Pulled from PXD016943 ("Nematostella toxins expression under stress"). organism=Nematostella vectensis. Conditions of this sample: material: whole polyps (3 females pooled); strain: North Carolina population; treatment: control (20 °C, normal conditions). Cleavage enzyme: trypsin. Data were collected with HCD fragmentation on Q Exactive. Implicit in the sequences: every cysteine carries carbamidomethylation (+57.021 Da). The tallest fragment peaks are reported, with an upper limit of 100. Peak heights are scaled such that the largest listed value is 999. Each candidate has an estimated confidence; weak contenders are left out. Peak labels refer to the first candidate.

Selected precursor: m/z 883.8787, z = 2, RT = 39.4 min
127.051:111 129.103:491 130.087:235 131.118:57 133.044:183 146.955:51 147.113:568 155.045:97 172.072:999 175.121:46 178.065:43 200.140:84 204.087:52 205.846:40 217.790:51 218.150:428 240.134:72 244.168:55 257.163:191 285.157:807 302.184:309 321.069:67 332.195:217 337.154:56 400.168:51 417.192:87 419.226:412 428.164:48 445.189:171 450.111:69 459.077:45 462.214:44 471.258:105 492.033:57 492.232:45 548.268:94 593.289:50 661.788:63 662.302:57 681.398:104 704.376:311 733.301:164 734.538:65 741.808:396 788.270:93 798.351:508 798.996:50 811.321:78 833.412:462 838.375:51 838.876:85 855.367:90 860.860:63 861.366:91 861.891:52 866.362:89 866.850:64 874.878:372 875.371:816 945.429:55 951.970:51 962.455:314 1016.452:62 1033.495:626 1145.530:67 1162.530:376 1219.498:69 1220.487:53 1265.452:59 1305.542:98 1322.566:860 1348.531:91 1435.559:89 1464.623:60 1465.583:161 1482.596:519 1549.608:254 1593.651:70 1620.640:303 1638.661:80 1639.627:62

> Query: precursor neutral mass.
From (m/z − 1.00728) × 2 we get 1765.743 Da.

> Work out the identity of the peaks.
147.113 (y1), 218.150 (y2), 332.195 (y3), 419.226 (y4), 548.268 (y5), 704.376 (y6), 833.412 (y7), 962.455 (y8), 1033.495 (y9), 1162.530 (y10), 1322.566 (y11), 661.788 (y11^2), 1482.596 (y12), 741.808 (y12^2), 798.351 (y13^2), 855.367 (y14^2), 172.072 (b2), 285.157 (b3), 445.189 (b4), 1219.498 (b10), 1348.531 (b11), 1435.559 (b12), 1549.608 (b13), 1620.640 (b14), 129.103 (y1-18), 130.087 (y1-17), 200.140 (y2-18), 945.429 (y8-17), 1305.542 (y11-17), 1465.583 (y12-17), 155.045 (b2-17), 428.164 (b4-17), 788.270 (b7-17), 257.163 (a3), 417.192 (a4), 874.878 (p-18^2), 875.371 (p-17^2), 321.069 (internal CC), 450.111 (internal CCE), 133.044 (imm. C(cam))

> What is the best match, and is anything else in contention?
GNLCCEAEERESNAK
Match probability: 99%

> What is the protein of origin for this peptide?
Fascin (NEMVEDRAFT_v1g182068, A7RUD3), residues 68 to 82.

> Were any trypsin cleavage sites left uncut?
Cleavage did not occur after R10; the total is 1.

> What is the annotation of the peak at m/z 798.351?
m/z 798.351 is y13^2: the last 13 residues (LCCEAEERESNAK), charge 2+.